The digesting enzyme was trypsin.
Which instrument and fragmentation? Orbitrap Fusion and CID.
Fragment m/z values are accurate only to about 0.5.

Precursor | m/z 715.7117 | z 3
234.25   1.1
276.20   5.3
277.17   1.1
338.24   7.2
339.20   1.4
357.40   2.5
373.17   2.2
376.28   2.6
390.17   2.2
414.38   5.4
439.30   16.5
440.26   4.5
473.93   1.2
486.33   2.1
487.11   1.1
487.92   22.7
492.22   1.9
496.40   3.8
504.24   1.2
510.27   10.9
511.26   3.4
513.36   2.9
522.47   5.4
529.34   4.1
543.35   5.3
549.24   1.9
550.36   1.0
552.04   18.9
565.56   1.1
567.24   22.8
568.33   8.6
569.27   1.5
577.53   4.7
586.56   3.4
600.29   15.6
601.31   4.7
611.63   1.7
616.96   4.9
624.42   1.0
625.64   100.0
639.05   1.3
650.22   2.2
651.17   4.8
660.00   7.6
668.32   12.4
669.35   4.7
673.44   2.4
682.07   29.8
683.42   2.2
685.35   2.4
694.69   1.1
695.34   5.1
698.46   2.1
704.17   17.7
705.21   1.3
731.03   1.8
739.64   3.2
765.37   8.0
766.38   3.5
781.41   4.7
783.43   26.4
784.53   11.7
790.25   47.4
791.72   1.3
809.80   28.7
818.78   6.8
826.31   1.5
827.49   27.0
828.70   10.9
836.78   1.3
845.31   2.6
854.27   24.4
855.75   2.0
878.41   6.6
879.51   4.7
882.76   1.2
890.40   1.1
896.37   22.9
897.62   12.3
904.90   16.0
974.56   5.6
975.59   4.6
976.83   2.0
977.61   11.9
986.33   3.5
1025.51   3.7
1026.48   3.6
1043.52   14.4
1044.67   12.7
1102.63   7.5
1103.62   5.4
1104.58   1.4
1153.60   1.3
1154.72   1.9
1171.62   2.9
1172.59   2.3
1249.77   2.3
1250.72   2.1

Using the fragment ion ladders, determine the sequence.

The uncharged mass of the precursor at m/z 715.7117 (3+) is 2144.113 Da.

y fragments, read from the C-terminus, starting with one water and one proton (19.018):
y2 338.24: +319.22 = a gap that may be R + Y (this step gives no order)
y3 439.30: +101.06 = T
y4 510.27: +70.97 = A
y5 567.24: +56.97 = G
y6 668.32: +101.08 = T
y7 783.43: +115.11 = D
y8 896.37: +112.94 = L/I
y9 1043.52: +147.15 = F
y10 1171.62: +128.10 = Q
Mass difference, last y ion to MH+: 973.50 = an unread stretch

b ladder, starting at 1.007 for a proton, read from the N-terminus:
b2 414.38: +413.37 = a gap that may be A + L/I, or P + S, after taking off the terminal +229.16 (this step gives no order)
b3 529.34: +114.96 = D
b4 600.29: +70.95 = A
b6 827.49: +227.20 = a gap that may be A + R, or L/I + N, or Q + V (this step gives no order)
b7 974.56: +147.07 = F
b8 1102.63: +128.07 = Q
b9 1249.77: +147.14 = F

Partial sequence: <413.37>DA<227.20>FQFLDTGAT<319.22>. Leu and Ile weigh the same, so both are written L.

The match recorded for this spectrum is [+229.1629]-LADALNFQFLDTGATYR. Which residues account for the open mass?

The gap of 413.37 is [+229.1629]-LA, calculated 413.284.
The gap of 227.20 is LN, calculated 227.127.
The gap of 319.22 is YR, calculated 319.164.
Calculated mass 2144.111 Da; observed 2144.113 Da.

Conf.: 0.99
Annotation: y2 = 338.24, y3 = 439.30, y4 = 510.27, y5 = 567.24, y6 = 668.32, y7 = 783.43, y8 = 896.37, y9 = 1043.52, y9^2 = 522.47, y10 = 1171.62, y11^2 = 660.00, b2 = 414.38, b3 = 529.34, b4 = 600.29, b6 = 827.49, b7 = 974.56, b7^2 = 487.92, b8 = 1102.63, b8^2 = 552.04, b9 = 1249.77, b9^2 = 625.64, b10^2 = 682.07, b12^2 = 790.25, b14^2 = 854.27, b15^2 = 904.90, y7-H2O = 765.37, y8-H2O = 878.41, y9-H2O = 1025.51, y3 iso1 = 440.26, y5 iso1 = 568.33, b4 iso1 = 601.31, y6 iso1 = 669.35, y7 iso1 = 784.53, y8-H2O iso1 = 879.51, b8 iso1 = 1103.62, y10 iso1 = 1172.59, b9 iso1 = 1250.72